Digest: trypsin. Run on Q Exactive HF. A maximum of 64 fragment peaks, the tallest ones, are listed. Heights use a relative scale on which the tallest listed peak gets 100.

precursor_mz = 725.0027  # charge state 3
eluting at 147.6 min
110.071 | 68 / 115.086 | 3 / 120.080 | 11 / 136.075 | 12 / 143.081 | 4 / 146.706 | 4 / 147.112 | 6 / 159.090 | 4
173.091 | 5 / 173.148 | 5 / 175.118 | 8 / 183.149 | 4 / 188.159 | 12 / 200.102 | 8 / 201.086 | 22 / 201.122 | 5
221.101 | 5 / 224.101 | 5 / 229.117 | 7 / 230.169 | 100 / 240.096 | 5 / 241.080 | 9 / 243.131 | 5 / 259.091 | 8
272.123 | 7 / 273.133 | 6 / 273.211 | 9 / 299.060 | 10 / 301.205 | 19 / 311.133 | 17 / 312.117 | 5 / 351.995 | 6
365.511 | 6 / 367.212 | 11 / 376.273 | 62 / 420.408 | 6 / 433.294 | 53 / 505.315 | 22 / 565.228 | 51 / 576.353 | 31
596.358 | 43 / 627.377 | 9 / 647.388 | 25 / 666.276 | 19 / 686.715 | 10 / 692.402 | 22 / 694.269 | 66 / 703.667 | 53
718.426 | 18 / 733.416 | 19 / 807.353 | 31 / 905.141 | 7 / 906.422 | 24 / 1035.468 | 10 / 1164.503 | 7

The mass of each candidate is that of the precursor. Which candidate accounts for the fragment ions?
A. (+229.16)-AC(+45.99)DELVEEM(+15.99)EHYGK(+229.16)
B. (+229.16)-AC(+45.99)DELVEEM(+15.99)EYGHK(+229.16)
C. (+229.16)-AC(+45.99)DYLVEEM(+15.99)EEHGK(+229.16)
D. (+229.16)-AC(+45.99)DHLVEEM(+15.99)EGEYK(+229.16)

It is A, (+229.16)-AC(+45.99)DELVEEM(+15.99)EHYGK(+229.16). The matched b and y ions number 12 for A, 10 for B, 4 for C and 3 for D.

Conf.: very strong, 99%
Ion assignments: immonium H = 110.07; immonium Y = 136.08; internal-VE-CO = 201.12; internal-VE = 229.12; whole tag = 230.17; internal-EE-H2O = 241.08; internal-EL = 243.13; internal-EE = 259.09; a1 = 273.21; b1 = 301.21; y4^2 = 367.21; y1 = 376.27; y2 = 433.29; b3 = 565.23; y3 = 596.36; a4 = 666.28; b4 = 694.27; parent-CH4SO^3 = 703.67; y4 = 733.42; b5 = 807.35; b6 = 906.42; b7 = 1035.47; b8 = 1164.50